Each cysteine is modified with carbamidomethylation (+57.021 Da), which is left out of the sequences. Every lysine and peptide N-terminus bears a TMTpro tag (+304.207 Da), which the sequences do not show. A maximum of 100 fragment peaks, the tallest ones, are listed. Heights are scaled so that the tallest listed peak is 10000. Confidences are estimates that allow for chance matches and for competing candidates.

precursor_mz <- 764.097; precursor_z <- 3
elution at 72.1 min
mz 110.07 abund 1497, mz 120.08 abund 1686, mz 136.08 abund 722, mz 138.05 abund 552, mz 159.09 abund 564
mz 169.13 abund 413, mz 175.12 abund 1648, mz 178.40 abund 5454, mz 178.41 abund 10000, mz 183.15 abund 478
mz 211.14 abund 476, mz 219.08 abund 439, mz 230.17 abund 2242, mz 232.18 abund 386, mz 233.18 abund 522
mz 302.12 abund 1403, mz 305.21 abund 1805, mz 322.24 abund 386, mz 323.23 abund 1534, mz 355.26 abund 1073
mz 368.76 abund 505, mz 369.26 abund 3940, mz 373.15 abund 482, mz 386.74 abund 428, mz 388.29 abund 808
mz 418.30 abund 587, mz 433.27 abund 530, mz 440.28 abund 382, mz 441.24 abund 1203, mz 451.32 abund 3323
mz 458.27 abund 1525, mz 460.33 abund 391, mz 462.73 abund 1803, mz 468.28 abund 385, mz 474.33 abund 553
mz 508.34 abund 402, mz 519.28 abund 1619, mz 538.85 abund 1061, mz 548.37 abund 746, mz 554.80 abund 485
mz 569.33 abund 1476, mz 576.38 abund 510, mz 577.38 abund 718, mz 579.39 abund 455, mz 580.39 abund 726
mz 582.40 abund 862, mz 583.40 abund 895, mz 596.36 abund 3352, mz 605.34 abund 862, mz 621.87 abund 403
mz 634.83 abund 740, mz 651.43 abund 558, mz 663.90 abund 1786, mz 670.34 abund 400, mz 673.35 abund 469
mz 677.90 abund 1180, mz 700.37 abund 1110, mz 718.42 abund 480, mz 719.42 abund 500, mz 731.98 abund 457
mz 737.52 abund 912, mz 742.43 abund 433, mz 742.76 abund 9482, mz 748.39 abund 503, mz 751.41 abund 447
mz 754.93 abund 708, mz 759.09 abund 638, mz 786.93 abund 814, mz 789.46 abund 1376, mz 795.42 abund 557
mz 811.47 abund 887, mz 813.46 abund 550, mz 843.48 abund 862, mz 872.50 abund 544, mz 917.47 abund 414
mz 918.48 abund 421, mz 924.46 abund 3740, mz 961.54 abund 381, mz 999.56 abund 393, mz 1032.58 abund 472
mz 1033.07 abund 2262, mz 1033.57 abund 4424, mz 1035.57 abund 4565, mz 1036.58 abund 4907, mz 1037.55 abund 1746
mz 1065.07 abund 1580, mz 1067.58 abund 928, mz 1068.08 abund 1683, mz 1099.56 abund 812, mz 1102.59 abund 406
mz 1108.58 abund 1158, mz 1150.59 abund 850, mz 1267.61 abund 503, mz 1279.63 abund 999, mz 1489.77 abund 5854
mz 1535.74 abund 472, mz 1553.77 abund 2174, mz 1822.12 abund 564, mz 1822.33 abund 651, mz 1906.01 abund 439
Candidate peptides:
  KPLEDYM[+15.9949]ALFPSVR 99%
Mods: oxidation on M7
Share of listed intensity explained: 34%
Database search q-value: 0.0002
Protein match: Polypeptide N-acetylgalactosaminyltransferase 10 (GALNT10, Q86SR1)
Position in protein: 194-207
Protein's organism: Homo sapiens
Order taken from the database: P2-L3, P11-V13
Peaks accounted for:
| m/z | ion |
|---|---|
| 742.76 | p-CH4SO³⁺ |
| 1489.77 | y13-CH4SO |
| 369.26 | b1²⁺ |
| 596.36 | b5²⁺ |
| 1553.77 | y13 |
| 305.21 | intact tag |
| 120.08 | immonium F |
| 175.12 | y1 |
| 458.27 | y4 |
| 789.46 | y7 |
| 441.24 | y4-NH3 |
| 677.90 | b6²⁺ |
| 538.85 | b4²⁺ |
| 1279.63 | y11-CH4SO |
| 737.52 | b1 |
| 605.34 | y5 |
| 843.48 | b9²⁺ |
| 1150.59 | y10-CH4SO |
| 786.93 | b8²⁺ |
| 1099.56 | y9 |
| 136.08 | immonium Y |
| 474.33 | b3²⁺ |
| 872.50 | y8-CH4SO |
| 718.42 | y6 |
| 1535.74 | y13-H2O |
| 751.41 | b7²⁺ |

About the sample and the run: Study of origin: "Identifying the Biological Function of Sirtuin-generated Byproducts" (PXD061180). The biological source of the sample is Homo sapiens. enzyme=trypsin. For these measurements the instrument was Orbitrap Fusion Lumos and fragmentation was done by HCD.